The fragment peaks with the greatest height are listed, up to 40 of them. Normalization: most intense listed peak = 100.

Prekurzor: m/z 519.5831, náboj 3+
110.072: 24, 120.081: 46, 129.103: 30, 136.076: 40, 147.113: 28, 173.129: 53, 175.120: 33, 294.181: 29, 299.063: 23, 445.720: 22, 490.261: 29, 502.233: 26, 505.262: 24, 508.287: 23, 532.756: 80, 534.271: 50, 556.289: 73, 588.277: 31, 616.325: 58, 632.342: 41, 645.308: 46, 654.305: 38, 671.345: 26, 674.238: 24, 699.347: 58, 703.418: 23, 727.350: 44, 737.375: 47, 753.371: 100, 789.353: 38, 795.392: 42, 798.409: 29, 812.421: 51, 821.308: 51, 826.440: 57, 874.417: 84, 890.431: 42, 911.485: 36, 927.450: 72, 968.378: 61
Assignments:
110.072	immonium H
120.081	immonium F
129.103	y1-H2O
136.076	immonium Y
147.113	y1
173.129	a2
532.756	y8^2+
588.277	y9-H2O^2+
798.409	y6
927.450	y7
Plausible peptides: {"SIYEHEDFFLEK": 0.90}
Elemental formula: C73H101N15O23 | Calculated monoisotopic mass: 1555.7195 Da | Precursor mass error: +5.1 ppm | Cleavages seen: 4 of 11 | Protein: Uncharacterized protein (BN1205_031710, B9QND3) | Location: 1071-1082 | Taxon: Toxoplasma gondii | Measured neutral mass: 1555.727 Da

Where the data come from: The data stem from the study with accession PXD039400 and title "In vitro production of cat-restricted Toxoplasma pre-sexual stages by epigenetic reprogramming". The study covers Homo sapiens and Toxoplasma gondii RH. Experimental condition: strain: RH AP2XII-1 mAID / AP2XI-2 mAID; material: infected human foreskin fibroblast cells; genotype: AP2XII-1 and AP2XI-2 conditional double knockdown (auxin-inducible degron); treatment: indole-3-acetic acid (AP2 depletion); time: 48 h; medium: DMEM with 10% fetal bovine serum. The protease here was trypsin. Spectra were acquired on Q Exactive HF.